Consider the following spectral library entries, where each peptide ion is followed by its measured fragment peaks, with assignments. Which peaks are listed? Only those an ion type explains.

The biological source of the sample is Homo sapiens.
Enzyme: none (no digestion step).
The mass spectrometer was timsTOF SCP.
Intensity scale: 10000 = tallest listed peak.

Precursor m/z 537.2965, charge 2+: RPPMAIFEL
m/z 243.137 (914) (y_2-H2O), m/z 254.164 (162) (b_2), m/z 261.148 (188) (y_2), m/z 277.121 (844) (int FE), m/z 408.215 (991) (y_3), m/z 482.250 (424) (b_4),
m/z 521.303 (150) (y_4), m/z 528.794 (272) (precursor-NH3²⁺), m/z 553.293 (2192) (b_5), m/z 592.341 (181) (y_5), m/z 638.381 (1150) (a_6), m/z 666.377 (10000) (b_6),
m/z 785.453 (817) (a_7), m/z 795.432 (251) (b_7-H2O), m/z 813.448 (8198) (b_7), m/z 820.421 (150) (y_7), m/z 924.458 (247) (b_8-H2O), m/z 942.493 (8433) (b_8)
Confidence: 0.95

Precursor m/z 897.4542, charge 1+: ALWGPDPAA
m/z 244.112 (155) (int WG), m/z 258.147 (1172) (y_3), m/z 371.210 (588) (b_3), m/z 373.166 (197) (y_4), m/z 381.180 (413) (int PDPA), m/z 400.239 (611) (a_4),
m/z 428.230 (841) (b_4), m/z 456.188 (2874) (int WGPD), m/z 470.226 (4463) (y_5), m/z 497.291 (319) (a_5), m/z 509.238 (643) (y_6-H2O), m/z 525.287 (255) (b_5),
m/z 527.247 (9150) (y_6), m/z 612.316 (246) (a_6), m/z 622.297 (706) (b_6-H2O), m/z 640.309 (3311) (b_6), m/z 695.313 (509) (y_7-H2O), m/z 713.326 (10000) (y_7),
m/z 737.368 (626) (b_7), m/z 780.402 (406) (a_8), m/z 808.404 (2795) (b_8), m/z 826.413 (326) (y_8), m/z 879.436 (1052) (precursor-H2O)
Confidence: 0.99

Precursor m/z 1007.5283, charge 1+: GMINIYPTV
m/z 302.157 (2063) (b_3), m/z 316.188 (4299) (y_3), m/z 341.221 (705) (int INI), m/z 362.173 (1188) (int YPT), m/z 398.193 (712) (b_4-H2O), m/z 399.171 (1246) (b_4-NH3),
m/z 416.198 (7119) (b_4), m/z 461.237 (661) (y_4-H2O), m/z 479.251 (5088) (y_4), m/z 501.285 (10000) (a_5), m/z 512.252 (5498) (b_5-NH3), m/z 529.279 (9185) (b_5),
m/z 675.316 (3083) (b_6-NH3), m/z 692.340 (3943) (b_6), m/z 789.402 (1146) (b_7)
Confidence: 0.99

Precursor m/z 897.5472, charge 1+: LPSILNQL
m/z 243.109 (1552) (int NQ), m/z 298.175 (3406) (b_3), m/z 356.195 (1343) (y_3-H2O), m/z 374.206 (1208) (y_3), m/z 383.266 (4297) (a_4), m/z 393.246 (1024) (b_4-H2O),
m/z 411.263 (10000) (b_4), m/z 469.280 (3284) (y_4-H2O), m/z 470.266 (1375) (y_4-NH3), m/z 496.354 (7588) (a_5), m/z 524.348 (4644) (b_5), m/z 583.340 (1115) (y_5-NH3),
m/z 600.374 (1533) (y_5), m/z 621.365 (1161) (b_6-NH3), m/z 638.387 (9561) (b_6), m/z 653.361 (2781) (int PSILNQ), m/z 670.385 (1743) (y_6-NH3), m/z 749.415 (3999) (b_7-NH3),
m/z 766.441 (5918) (b_7), m/z 784.456 (6069) (y_7), m/z 880.511 (8965) (precursor-NH3)
Confidence: 0.99

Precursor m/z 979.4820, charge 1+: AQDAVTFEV
m/z 272.162 (1237) (int AVT), m/z 286.140 (2150) (int DAV), m/z 315.134 (7739) (b_3), m/z 378.171 (5366) (int TFE), m/z 386.169 (9385) (b_4), m/z 394.197 (2103) (y_3),
m/z 457.243 (8838) (a_5), m/z 467.228 (2003) (b_5-H2O), m/z 477.234 (5420) (y_4-H2O), m/z 485.237 (8320) (b_5), m/z 495.243 (3647) (y_4), m/z 558.294 (2178) (a_6),
m/z 568.273 (5073) (b_6-H2O), m/z 569.254 (1246) (b_6-NH3), m/z 586.284 (10000) (b_6), m/z 594.300 (2318) (y_5), m/z 665.342 (2556) (y_6), m/z 715.346 (5879) (b_7-H2O),
m/z 716.334 (1206) (b_7-NH3), m/z 733.357 (7754) (b_7), m/z 844.383 (2491) (b_8-H2O), m/z 862.401 (4932) (b_8), m/z 961.457 (5283) (precursor-H2O)
Confidence: 0.99

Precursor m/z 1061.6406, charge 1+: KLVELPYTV
m/z 229.119 (128) (int VE), m/z 233.130 (181) (int PY-CO), m/z 261.124 (200) (int PY), m/z 265.121 (138) (int YT), m/z 342.204 (797) (int LVE), m/z 362.173 (212) (int PYT),
m/z 364.190 (154) (y_3-H2O), m/z 382.200 (155) (y_3), m/z 442.306 (338) (a_4), m/z 452.287 (422) (b_4-H2O), m/z 455.285 (521) (int LVEL), m/z 461.248 (511) (y_4-H2O),
m/z 470.296 (1545) (b_4), m/z 479.249 (1731) (y_4), m/z 503.247 (184) (int ELPY), m/z 555.386 (3384) (a_5), m/z 565.372 (1383) (b_5-H2O), m/z 574.323 (297) (y_5-H2O),
m/z 583.383 (10000) (b_5), m/z 592.334 (1289) (y_5), m/z 652.442 (601) (a_6), m/z 680.435 (662) (b_6), m/z 721.382 (410) (y_6), m/z 820.450 (144) (y_7),
m/z 843.505 (729) (b_7), m/z 944.550 (898) (b_8), m/z 1043.629 (762) (precursor-H2O)
Confidence: 0.98